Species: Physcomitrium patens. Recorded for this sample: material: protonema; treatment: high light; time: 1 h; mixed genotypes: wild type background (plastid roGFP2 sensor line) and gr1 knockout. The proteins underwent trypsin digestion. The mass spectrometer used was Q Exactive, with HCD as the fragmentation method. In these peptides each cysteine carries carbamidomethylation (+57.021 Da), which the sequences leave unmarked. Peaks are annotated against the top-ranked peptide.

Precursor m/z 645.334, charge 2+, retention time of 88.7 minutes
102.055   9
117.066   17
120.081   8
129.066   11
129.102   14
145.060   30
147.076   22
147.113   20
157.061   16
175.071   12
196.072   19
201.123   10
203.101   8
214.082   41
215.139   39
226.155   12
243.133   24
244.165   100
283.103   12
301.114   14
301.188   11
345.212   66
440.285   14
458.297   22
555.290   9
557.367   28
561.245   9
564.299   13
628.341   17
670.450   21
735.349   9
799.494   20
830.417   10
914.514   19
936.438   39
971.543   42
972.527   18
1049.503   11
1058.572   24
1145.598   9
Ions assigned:
- y1 +K, 147.113
- y2 +P, 244.165
- y3 +T, 345.212
- y4 +L, 458.297
- y5 +V, 557.367
- y6 +I, 670.450
- y7 +E, 799.494
- y8 +D, 914.514
- y9 +G, 971.543
- y10 +S, 1058.572
- y11 +S, 1145.598
- b2 +GS, 145.060
- y1-H2O, 129.102
- y2-H2O, 226.155
- y4-H2O, 440.285
- y11-H2O 2+, 564.299
- b3-H2O, 214.082
- b4-H2O, 301.114
- a2, 117.066
- internal SS-CO, 147.076
- internal SS-H2O, 157.061
- internal SS, 175.071
- internal LT, 215.139
- internal EI, 243.133
- imm(E), 102.055
Peptide: GSSSGDEIVLTPK (firm)
Modifications: none
Elemental formula: C54H92N14O22
Calculated monoisotopic mass: 1288.6511 Da
Bonds covered: 11 of 12
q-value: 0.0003
Protein match: Uncharacterized protein (LOC112277050, A0A7I4CL31)
Protein positions: 179-191